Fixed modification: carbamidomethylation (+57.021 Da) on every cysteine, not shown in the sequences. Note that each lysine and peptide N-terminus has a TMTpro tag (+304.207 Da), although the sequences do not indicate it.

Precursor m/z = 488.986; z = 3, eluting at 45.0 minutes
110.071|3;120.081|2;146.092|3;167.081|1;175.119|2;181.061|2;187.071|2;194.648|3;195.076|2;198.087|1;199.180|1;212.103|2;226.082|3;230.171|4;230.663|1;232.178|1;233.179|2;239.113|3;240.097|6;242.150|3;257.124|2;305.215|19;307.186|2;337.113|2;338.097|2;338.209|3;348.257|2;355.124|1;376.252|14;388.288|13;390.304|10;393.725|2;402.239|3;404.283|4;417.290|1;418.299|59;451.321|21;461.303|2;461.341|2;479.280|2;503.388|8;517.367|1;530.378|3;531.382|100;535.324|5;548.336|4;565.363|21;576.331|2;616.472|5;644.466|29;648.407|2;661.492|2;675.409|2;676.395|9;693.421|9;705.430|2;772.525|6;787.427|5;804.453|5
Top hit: LLIQQNK, 60%; else LLLQQNK, 35%
These differ only by I and L, which have the same mass.
Precursor neutral mass: 1463.936 Da
Matched peaks (top candidate): 242.150 (IQ internal) | 257.124 (QQ internal) | 305.215 (tag ion) | 390.304 (a1) | 418.299 (b1) | 451.321 (y1) | 503.388 (a2) | 531.382 (b2) | 548.336 (y2-NH3) | 565.363 (y2) | 616.472 (a3) | 644.466 (b3) | 675.409 (y3-H2O) | 676.395 (y3-NH3) | 693.421 (y3) | 772.525 (b4) | 804.453 (y4-NH3)

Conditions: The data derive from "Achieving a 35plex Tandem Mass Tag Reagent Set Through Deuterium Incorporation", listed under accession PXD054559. In terms of species, the sample is from Homo sapiens. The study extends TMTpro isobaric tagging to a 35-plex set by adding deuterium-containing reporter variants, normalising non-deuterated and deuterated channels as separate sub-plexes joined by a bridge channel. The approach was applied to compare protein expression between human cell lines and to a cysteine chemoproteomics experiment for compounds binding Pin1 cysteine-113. Recorded for this sample: material: cells. The protease used was trypsin. Ions fragmented via HCD.